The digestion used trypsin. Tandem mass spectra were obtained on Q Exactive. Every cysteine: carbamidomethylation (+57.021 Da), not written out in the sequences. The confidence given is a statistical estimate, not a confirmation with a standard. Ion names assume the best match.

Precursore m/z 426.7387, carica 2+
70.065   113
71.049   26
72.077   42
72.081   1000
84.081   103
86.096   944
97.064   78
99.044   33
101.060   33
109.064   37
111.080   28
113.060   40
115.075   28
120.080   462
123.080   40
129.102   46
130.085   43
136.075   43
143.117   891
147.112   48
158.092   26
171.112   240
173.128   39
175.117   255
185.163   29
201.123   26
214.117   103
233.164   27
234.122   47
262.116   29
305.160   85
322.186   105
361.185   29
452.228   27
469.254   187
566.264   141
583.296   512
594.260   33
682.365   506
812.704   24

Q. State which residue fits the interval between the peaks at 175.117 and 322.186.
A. The residue matching the gap of 147.069 is phenylalanine (F), residue mass 147.068.

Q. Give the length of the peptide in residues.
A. Number of residues: 7.

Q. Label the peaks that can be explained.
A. 175.117 -> y(1), 322.186 -> y(2), 469.254 -> y(3), 583.296 -> y(4), 682.365 -> y(5), 171.112 -> b(2), 158.092 -> y(1)-17, 305.160 -> y(2)-17, 452.228 -> y(3)-17, 566.264 -> y(4)-17, 143.117 -> a(2), 214.117 -> VN internal, 234.122 -> NF-28 internal, 262.116 -> NF internal, 361.185 -> VNF internal, 72.081 -> Imm-V, 86.096 -> Imm-L/I, 120.080 -> Imm-F

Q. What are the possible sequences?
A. GLVNFFR
Conf.: 99%

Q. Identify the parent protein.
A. CSAD (MEDL_56966, A0A8S3UMS2), residues 539 to 545; the same sequence is also encoded elsewhere (other genes: 5).

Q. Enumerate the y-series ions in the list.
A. y1, y2, y3, y4 and y5.

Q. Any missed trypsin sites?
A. No.